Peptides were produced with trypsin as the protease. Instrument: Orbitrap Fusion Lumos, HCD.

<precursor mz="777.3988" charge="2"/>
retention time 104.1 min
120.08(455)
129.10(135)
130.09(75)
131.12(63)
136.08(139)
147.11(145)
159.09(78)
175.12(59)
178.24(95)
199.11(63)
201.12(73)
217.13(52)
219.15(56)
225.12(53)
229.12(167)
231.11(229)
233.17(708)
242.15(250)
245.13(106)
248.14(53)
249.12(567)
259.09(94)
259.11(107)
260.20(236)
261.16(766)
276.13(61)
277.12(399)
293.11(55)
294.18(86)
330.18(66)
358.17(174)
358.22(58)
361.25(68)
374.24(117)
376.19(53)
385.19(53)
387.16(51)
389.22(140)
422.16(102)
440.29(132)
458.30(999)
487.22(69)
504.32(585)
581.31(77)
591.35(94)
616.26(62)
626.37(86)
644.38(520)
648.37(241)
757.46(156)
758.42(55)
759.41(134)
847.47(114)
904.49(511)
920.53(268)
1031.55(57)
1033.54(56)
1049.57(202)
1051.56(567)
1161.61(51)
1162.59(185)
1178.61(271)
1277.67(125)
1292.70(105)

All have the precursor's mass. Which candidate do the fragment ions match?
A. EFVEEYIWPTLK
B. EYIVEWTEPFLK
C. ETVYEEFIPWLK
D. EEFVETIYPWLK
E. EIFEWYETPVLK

A, namely EFVEEYIWPTLK. The counts of b and y ions that match are 12 for A, 4 for B, 2 for C, 5 for D and 2 for E.

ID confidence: 99%
Ion assignments:
y1	147.11
y2	260.20
y3	361.25
y4	458.30
y5	644.38
y6	757.46
y7	920.53
y8	1049.57
y9	1178.61
y10	1277.67
b2	277.12
b3	376.19
y1-H2O	129.10
y1-NH3	130.09
y4-H2O	440.29
y5-H2O	626.37
y8-H2O	1031.55
b2-H2O	259.11
b3-H2O	358.17
b4-H2O	487.22
b5-H2O	616.26
a2	249.12
int PT	199.11
int VE-CO	201.12
int VE	229.12
int EE	259.09
int EY	293.11
int WPT	385.19
int EEY	422.16
immonium F	120.08
immonium Y	136.08
immonium W	159.09